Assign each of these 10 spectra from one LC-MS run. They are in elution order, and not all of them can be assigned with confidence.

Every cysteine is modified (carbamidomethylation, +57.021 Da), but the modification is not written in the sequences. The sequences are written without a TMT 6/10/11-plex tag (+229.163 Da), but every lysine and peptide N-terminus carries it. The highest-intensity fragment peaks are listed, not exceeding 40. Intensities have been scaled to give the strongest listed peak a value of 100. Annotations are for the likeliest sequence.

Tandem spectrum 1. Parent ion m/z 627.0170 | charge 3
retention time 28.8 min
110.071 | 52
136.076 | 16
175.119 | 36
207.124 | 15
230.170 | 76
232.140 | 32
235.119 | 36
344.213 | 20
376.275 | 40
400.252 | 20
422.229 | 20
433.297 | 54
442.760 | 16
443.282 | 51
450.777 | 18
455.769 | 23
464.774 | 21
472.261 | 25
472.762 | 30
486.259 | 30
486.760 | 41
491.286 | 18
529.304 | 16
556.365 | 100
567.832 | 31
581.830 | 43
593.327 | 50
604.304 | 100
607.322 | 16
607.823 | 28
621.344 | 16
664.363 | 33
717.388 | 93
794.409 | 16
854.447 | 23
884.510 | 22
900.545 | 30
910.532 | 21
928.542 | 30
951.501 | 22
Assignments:
175.119: y(1) +R
232.140: y(2) +G
604.304: y(6)
717.388: y(7) +I
854.447: y(8) +H
951.501: y(9) +P
928.542: b(7)
464.774: b(7)^2+
581.830: b(9)^2+ +PH
910.532: b(7)-18
455.769: b(7)-18^2+
900.545: a(7)
621.344: prec-17^3+
110.071: Imm-H
230.170: intact tag
First choice: REIAGATPHITAAEGR
Est. probability: 90%

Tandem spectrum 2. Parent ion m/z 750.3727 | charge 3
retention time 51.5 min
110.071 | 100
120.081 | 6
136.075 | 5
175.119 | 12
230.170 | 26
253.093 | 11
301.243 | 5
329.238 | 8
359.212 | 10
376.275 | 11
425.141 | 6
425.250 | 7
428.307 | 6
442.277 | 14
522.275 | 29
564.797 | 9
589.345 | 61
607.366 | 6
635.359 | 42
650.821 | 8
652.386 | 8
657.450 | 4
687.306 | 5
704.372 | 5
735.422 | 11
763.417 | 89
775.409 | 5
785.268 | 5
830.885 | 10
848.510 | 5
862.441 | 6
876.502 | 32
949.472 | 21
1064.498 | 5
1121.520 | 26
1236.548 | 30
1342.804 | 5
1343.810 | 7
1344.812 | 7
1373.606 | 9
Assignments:
175.119: y(1) +R
442.277: y(4) +PLG
589.345: y(5) +F
704.372: y(6) +D
775.409: y(7) +A
862.441: y(8) +S
949.472: y(9) +S
1064.498: y(10) +D
1121.520: y(11) +G
1236.548: y(12) +D
1373.606: y(13) +H
687.306: y(13)^2+
359.212: b(1) +E
522.275: b(2) +Y
635.359: b(3) +L
763.417: b(4) +Q
876.502: b(5) +I
564.797: b(7)^2+ +HD
650.821: b(9)^2+ +GD
830.885: b(13)^2+
425.250: y(4)-17
607.366: a(3)
735.422: a(4)
848.510: a(5)
253.093: internal-HD
425.141: internal-HDGD
110.071: Imm-H
120.081: Imm-F
136.075: Imm-Y
230.170: intact tag
First choice: EYLQIHDGDSSADFPLGR
Est. probability: 99%

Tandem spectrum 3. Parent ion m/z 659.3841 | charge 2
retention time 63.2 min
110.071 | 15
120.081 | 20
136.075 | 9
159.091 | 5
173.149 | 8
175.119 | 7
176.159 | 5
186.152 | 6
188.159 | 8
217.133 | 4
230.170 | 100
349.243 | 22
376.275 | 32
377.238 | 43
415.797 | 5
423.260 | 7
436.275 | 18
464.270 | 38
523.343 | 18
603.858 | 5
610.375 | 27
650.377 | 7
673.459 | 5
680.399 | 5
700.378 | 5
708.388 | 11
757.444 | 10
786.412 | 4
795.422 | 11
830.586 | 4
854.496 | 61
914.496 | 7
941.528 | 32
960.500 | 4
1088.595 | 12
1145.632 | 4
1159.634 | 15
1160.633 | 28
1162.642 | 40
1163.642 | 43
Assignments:
376.275: y(1) +K
523.343: y(2) +F
610.375: y(3) +S
757.444: y(4) +F
854.496: y(5) +P
941.528: y(6) +S
377.238: b(1) +F
464.270: b(2) +S
708.388: b(4) +PF
795.422: b(5) +S
349.243: a(1)
436.275: a(2)
680.399: a(4)
650.377: prec-18^2+
120.081: Imm-F
230.170: intact tag
First choice: FSPFSFK
Est. probability: 99%

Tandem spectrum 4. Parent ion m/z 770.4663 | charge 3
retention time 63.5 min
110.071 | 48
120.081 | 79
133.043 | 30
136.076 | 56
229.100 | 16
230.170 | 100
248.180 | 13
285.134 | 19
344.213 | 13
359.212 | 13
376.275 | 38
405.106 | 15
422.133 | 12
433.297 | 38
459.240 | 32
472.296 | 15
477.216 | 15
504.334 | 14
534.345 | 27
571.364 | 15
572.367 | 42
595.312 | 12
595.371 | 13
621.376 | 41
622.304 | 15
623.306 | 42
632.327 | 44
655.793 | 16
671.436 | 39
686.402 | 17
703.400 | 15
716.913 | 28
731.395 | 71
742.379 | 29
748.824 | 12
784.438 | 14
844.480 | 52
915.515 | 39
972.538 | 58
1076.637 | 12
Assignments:
376.275: y(1) +K
504.334: y(2) +Q
344.213: b(1) +N
595.371: b(6)^2+
716.913: b(8)^2+ +QD
120.081: Imm-F
230.170: intact tag
First choice: NIFLKDQDIFIQK
Est. probability: 90%

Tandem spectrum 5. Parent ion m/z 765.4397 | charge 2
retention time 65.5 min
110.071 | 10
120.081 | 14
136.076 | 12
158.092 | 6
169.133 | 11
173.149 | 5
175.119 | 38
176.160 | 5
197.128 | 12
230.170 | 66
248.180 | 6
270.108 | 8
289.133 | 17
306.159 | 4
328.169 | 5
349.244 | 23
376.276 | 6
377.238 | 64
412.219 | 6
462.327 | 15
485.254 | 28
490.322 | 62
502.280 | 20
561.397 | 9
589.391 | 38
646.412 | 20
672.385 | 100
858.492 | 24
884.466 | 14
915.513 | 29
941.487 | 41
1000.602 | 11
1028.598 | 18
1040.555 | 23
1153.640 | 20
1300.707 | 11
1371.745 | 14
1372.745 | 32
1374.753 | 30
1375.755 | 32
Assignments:
175.119: y(1) +R
306.159: y(2) +M
502.280: y(4) +PV
672.385: y(6) +GI
884.466: y(8) +PD
941.487: y(9) +G
1040.555: y(10) +V
1153.640: y(11) +L
377.238: b(1) +F
490.322: b(2) +L
589.391: b(3) +V
646.412: b(4) +G
858.492: b(6) +PD
915.513: b(7) +G
1028.598: b(8) +I
158.092: y(1)-17
289.133: y(2)-17
485.254: y(4)-17
349.244: a(1)
462.327: a(2)
561.397: a(3)
1000.602: a(8)
169.133: internal-PV-28
197.128: internal-PV
270.108: internal-GPD
328.169: internal-PVM
120.081: Imm-F
230.170: intact tag
First choice: FLVGPDGIPVMR
Est. probability: 99%

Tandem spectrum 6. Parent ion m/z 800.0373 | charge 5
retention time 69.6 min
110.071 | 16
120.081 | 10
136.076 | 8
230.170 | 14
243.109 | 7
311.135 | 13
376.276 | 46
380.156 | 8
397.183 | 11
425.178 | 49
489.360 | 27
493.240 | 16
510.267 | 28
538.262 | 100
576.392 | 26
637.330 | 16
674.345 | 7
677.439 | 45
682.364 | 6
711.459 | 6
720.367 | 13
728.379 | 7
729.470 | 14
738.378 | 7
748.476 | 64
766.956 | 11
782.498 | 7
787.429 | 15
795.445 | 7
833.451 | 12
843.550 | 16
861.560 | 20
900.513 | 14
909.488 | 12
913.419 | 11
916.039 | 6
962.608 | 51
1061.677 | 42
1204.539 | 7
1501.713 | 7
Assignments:
376.276: y(1) +K
766.956: y(11)^2+
916.039: y(14)^2+ +AQV
682.364: b(4)
795.445: b(5) +I
909.488: b(6) +N
136.076: Imm-Y
230.170: intact tag
First choice: TYSTINPTDGSVICQVSLAQVSDVDKAVAAAK
Est. probability: 60%

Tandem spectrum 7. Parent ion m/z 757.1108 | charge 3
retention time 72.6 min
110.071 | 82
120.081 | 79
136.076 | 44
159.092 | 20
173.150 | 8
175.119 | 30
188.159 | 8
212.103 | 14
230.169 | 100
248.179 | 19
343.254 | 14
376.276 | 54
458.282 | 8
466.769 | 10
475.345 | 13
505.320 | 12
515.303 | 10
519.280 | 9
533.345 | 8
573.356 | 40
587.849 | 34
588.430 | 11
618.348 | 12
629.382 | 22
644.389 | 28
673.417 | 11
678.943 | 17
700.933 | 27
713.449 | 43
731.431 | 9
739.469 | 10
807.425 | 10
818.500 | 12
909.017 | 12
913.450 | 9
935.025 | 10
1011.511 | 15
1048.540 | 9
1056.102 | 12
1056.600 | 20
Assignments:
175.119: y(1) +R
678.943: y(10)^2+
515.303: b(3) +GID
913.450: b(7)
935.025: b(14)^2+
230.169: intact tag
First choice: GIDEGPDGLKLISDIIR
Est. probability: 90%

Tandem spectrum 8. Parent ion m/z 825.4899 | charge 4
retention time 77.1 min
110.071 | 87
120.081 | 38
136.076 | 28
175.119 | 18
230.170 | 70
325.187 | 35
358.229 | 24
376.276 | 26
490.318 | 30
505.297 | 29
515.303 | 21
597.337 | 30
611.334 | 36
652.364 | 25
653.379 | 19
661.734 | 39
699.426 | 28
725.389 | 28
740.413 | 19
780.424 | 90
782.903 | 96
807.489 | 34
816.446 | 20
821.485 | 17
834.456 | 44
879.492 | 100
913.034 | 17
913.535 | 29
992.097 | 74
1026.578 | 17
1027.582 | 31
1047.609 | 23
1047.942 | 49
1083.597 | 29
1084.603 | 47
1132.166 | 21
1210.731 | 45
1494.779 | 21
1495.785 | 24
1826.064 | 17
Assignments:
376.276: y(1) +K
992.097: y(11)^2+
661.734: y(11)^3+
699.426: y(12)^3+ +I
1210.731: y(15)^2+ +PLN
807.489: y(15)^3+
358.229: b(1) +Q
505.297: b(2) +F
652.364: b(3) +F
780.424: b(4) +Q
879.492: b(5) +V
325.187: internal-QVP
120.081: Imm-F
230.170: intact tag
First choice: QFFQVPLNIPKDFFGETVKK
Est. probability: 90%

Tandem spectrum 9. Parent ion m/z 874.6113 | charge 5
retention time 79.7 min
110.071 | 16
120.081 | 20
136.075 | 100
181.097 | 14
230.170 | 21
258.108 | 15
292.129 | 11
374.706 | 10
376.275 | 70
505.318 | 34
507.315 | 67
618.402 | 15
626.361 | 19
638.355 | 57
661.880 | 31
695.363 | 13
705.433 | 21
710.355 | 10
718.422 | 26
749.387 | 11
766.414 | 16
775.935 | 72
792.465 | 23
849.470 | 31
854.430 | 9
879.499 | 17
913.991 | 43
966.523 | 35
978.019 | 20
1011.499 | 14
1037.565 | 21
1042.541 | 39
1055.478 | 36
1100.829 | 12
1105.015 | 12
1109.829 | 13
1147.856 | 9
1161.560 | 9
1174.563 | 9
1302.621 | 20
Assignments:
376.275: y(1) +K
507.315: y(2) +M
638.355: y(3) +M
766.414: y(4) +Q
710.355: b(4)
1011.499: b(7) +LGM
1174.563: b(8) +Y
1302.621: b(9) +Q
1055.478: b(16)^2+
1105.015: b(17)^2+ +V
1161.560: b(18)^2+ +L
1109.829: b(26)^3+
749.387: y(4)-17
292.129: internal-YQ
110.071: Imm-H
136.075: Imm-Y
230.170: intact tag
First choice: YSTELGMYQPHCGLENVLMSWGHDEYLYQMMK
Est. probability: 90%
Probable second peptide in the scan: EKLCYVALDFEQEMATAASSSSLEK (4+), giving y(2) 505.318, y(3) 618.402, y(4) 705.433, y(5) 792.465, y(6) 879.499, y(7) 966.523, y(8) 1037.565

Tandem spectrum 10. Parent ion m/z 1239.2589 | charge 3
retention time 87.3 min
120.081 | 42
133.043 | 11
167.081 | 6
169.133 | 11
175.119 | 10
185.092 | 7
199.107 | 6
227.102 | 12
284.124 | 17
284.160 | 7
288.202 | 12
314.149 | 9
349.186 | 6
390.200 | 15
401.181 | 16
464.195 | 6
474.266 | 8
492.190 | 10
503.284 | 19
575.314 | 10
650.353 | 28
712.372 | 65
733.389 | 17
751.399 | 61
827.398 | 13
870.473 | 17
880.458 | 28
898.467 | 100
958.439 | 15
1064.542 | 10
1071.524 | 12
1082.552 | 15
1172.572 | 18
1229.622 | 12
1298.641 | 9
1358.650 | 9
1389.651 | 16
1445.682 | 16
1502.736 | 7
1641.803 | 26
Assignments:
175.119: y(1) +R
288.202: y(2) +L
474.266: y(4) +GE
575.314: y(5) +T
712.372: y(6) +H
827.398: y(7) +D
958.439: y(8) +M
1071.524: y(9) +L
1172.572: y(10) +T
1358.650: y(11) +W
1445.682: y(12) +S
1641.803: y(14) +PV
390.200: b(1) +C
503.284: b(2) +I
650.353: b(3) +F
751.399: b(4) +T
898.467: b(5) +F
1082.552: b(7) +PS
1229.622: b(8) +F
1389.651: b(9) +C
1502.736: b(10) +I
733.389: b(4)-18
880.458: b(5)-18
1064.542: b(7)-18
870.473: a(5)
167.081: internal-PS-18
185.092: internal-PS
199.107: internal-TP
227.102: internal-PE
284.124: internal-GPE
284.160: internal-PVS
492.190: internal-PSFC
120.081: Imm-F
133.043: Imm-C(cam)
First choice: CIFTFPSFCIMGPEGTPVSWTLMDHTGELR
Est. probability: 99%

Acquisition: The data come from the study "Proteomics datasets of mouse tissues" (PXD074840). Origin (species): Mus musculus. Recorded for this sample: strain: C57BL/6N; sex: male and female mixed in TMT set. Proteins were subjected to digestion with trypsin. MS/MS on Orbitrap Exploris 240, fragmentation by HCD.